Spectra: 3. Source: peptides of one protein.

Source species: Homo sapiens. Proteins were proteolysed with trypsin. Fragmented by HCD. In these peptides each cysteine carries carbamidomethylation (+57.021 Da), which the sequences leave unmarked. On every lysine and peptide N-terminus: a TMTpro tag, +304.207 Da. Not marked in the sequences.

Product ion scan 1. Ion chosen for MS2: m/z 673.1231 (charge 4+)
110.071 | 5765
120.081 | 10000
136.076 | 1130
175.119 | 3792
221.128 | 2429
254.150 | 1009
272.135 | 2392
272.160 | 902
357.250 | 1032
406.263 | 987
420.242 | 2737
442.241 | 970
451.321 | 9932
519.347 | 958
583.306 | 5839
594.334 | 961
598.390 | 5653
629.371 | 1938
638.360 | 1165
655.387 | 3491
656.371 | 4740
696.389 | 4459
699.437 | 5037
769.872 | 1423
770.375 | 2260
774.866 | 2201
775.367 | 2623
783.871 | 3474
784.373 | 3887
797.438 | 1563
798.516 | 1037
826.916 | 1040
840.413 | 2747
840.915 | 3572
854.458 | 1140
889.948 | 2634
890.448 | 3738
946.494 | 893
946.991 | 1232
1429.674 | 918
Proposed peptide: DYLTGTGQDSSHLVLVTFK - 99%
Marked peaks:
y1: 451.321
y2: 598.390
y3: 699.437
b1: 420.242
b2: 583.306
b3: 696.389
b4: 797.438
b5: 854.458
b11: 1429.674
b12++: 783.871
b13++: 840.413
b14++: 889.948
b15++: 946.494
b12-H2O++: 774.866
LTG-H2O internal: 254.150
LTG internal: 272.160
imm. H: 110.071
imm. F: 120.081
imm. Y: 136.076
b12-H2O++ iso1: 775.367
b12++ iso1: 784.373
b13++ iso1: 840.915
b14++ iso1: 890.448
b15++ iso1: 946.991

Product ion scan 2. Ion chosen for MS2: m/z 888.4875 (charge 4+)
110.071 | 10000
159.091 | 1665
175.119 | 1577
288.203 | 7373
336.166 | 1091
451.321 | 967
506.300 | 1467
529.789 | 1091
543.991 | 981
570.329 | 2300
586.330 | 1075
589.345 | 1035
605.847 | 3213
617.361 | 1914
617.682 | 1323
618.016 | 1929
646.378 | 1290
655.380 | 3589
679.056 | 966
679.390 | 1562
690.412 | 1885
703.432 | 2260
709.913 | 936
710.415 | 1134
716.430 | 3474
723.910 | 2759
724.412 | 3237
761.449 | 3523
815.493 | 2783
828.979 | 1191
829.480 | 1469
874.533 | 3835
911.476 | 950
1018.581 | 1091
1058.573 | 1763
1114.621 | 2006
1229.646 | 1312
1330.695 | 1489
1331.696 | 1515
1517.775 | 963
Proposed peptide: TGLNALHQAVHPIHGLAWTDGNQVVLTDLR - 99%
Marked peaks:
y1: 175.119
y2: 288.203
y5: 617.361
y6: 716.430
y7: 815.493
y10: 1114.621
y11: 1229.646
y12: 1330.695
b4: 690.412
b5: 761.449
b6: 874.533
b7++: 506.300
b8++: 570.329
b9++: 605.847
b10++: 655.380
b11++: 723.910
b13++: 828.979
b15+++: 617.682
b17+++: 679.056
b10-H2O++: 646.378
PIHGLA internal: 589.345
imm. H: 110.071
imm. W: 159.091
b15+++ iso1: 618.016
b17+++ iso1: 679.390
b11++ iso1: 724.412
b13++ iso1: 829.480
y12 iso1: 1331.696

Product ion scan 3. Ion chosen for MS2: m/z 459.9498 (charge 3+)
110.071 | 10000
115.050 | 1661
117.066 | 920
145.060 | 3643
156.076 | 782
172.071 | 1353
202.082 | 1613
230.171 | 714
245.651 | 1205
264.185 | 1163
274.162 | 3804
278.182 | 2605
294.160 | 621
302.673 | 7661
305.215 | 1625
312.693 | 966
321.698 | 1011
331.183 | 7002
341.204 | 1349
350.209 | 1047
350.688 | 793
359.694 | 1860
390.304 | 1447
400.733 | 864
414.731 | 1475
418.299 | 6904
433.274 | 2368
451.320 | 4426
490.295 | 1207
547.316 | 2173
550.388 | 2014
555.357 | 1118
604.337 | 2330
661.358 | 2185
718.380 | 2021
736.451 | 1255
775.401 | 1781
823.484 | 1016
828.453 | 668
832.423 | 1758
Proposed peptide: LHSGEVK - 99%
Marked peaks:
y1: 451.320
y2: 550.388
y4: 736.451
y5: 823.484
b1: 418.299
b2: 555.357
b2++: 278.182
b3++: 321.698
b4++: 350.209
b5: 828.453
b5++: 414.731
b3-H2O++: 312.693
b4-H2O++: 341.204
a1: 390.304
SG-CO internal: 117.066
SG internal: 145.060
imm. H: 110.071
tag ion: 305.215

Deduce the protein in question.
WD repeat and coiled-coil-containing protein (WDCP, Q9H6R7).

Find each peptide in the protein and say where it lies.
TGLNALHQAVHPIHGLAWTDGNQVVLTDLR (11-40), LHSGEVK (41-47), DYLTGTGQDSSHLVLVTFK (307-325).

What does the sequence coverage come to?
Coverage = 56/721 residues = 8%.